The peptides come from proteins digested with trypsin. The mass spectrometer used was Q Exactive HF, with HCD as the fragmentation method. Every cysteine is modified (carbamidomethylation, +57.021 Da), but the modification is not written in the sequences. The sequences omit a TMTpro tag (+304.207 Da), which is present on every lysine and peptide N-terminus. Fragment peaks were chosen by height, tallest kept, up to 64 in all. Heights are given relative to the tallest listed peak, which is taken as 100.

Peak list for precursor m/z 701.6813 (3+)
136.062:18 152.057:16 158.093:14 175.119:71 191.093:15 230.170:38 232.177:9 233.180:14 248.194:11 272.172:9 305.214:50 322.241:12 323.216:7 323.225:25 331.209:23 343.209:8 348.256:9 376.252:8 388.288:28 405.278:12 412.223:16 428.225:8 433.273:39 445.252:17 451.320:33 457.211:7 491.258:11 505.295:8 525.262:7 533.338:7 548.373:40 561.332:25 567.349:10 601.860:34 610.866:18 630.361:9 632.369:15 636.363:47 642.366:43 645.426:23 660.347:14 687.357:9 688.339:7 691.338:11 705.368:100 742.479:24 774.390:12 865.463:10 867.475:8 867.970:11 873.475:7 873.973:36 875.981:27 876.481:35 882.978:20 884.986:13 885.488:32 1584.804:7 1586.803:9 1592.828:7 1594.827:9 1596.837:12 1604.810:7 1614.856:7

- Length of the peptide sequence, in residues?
  Its length is 12 residues.

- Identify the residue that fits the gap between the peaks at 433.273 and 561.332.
  Here the gap is 128.059, a match for glutamine (Q) with its residue mass of 128.059.

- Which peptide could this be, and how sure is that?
  QQAS(+79.97)KS(+79.97)PYNGVR [confident]

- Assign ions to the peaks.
  y6 705.368, y1 175.119, whole tag 305.214, b1 433.273, b2 561.332, y3 331.209, y4 445.252, b3 632.369, y1-NH3 158.093, y7-H3PO4 774.390, a1 405.278, b5-H3PO4^2 567.349, y4-NH3 428.225, a2 533.338, y6-NH3 688.339

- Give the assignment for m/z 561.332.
  m/z 561.332, ion b2, the first 2 residues (QQ), charge 1+.